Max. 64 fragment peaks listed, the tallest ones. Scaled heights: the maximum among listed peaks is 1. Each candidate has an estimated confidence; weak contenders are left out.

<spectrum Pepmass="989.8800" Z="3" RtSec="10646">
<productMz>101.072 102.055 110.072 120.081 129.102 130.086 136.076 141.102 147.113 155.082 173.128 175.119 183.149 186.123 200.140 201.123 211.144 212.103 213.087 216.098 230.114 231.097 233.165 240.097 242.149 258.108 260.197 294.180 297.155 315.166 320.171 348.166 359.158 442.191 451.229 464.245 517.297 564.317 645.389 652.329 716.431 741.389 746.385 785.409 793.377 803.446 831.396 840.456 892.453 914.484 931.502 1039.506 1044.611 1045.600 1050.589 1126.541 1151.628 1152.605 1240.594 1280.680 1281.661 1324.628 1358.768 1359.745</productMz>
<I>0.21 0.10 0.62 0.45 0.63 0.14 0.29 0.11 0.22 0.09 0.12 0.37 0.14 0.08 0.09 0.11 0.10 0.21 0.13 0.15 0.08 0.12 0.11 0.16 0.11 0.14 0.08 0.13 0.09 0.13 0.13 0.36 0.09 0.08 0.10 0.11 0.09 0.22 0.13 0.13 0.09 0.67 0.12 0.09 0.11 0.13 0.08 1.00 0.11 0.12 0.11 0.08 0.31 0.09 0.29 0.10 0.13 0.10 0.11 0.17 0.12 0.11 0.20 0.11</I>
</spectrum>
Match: VALRGEDVPLTEQTVSQVLQSAKEQIK as its M+1 isotope
Confidence: 0.90
Modifications: none
Explained intensity: 45%
Neutral mass: 2966.618 Da (M+1 peak)
Order not fixed by the main ion series: V1-D7, P9-L10, Q13-V15, S16-V18, L19-S21, E24-Q25
Peak annotations: b8 840.46, b7 741.39, y1-H2O 129.10, y9 1044.61, b10 1050.59, y1 147.11, imm(Q) 101.07, y12 1358.77, b12 1280.68, y1-NH3 130.09, y5 645.39, b11 1151.63, internal VSQ 315.17, b14-H2O²⁺ 746.39, b24-NH3²⁺ 1281.66, y8-NH3 914.48, imm(E) 102.06, b22-H2O²⁺ 1152.61, y4 517.30, internal TEQ 359.16, y6 716.43, internal VSQ-H2O 297.16, y2 260.20

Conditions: Source species: Homo sapiens. Experimental condition: material: peripheral blood mononuclear cells; treatment: inflammatory stimulation; extract: nuclear proteins; method: Q Exactive LC-MS/MS. The proteins had been digested by trypsin. The peptide ions were fragmented by HCD.